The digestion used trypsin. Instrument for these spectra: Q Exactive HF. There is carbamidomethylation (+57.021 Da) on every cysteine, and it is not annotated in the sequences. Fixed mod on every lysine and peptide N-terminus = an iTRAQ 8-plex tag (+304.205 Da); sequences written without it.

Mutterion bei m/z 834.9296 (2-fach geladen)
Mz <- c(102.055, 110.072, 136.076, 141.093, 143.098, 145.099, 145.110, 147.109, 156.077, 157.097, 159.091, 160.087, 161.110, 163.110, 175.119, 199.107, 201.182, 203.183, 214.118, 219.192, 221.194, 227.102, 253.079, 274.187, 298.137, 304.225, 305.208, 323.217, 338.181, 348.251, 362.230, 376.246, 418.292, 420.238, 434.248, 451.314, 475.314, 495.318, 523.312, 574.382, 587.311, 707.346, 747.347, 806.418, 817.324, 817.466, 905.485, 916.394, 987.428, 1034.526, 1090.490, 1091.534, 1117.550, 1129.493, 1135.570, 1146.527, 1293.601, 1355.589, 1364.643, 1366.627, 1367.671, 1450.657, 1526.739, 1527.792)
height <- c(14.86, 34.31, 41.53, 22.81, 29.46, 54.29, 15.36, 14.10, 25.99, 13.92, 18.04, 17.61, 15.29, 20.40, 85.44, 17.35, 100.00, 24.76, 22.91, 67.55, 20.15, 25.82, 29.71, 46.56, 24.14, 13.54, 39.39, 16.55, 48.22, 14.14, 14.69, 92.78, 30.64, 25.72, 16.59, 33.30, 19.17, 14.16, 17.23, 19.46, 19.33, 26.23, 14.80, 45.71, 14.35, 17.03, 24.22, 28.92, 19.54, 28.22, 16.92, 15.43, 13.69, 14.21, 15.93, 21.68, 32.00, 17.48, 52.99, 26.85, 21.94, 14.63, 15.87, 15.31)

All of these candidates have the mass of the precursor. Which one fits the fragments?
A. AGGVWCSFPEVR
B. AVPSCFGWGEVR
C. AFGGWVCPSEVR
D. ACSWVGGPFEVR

Answer: C (AFGGWVCPSEVR). The b and y ions that match come to 4 for A, 5 for B, 8 for C and 4 for D.

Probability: 0.99
Peak labels: y1 (175.12), y2 (274.19), y5 (587.31), y6 (747.35), y10 (1146.53), y11 (1293.60), b1 (376.25), b2 (523.31), y10-NH3 (1129.49), a1 (348.25), a2 (495.32), immonium E (102.06), immonium W (159.09)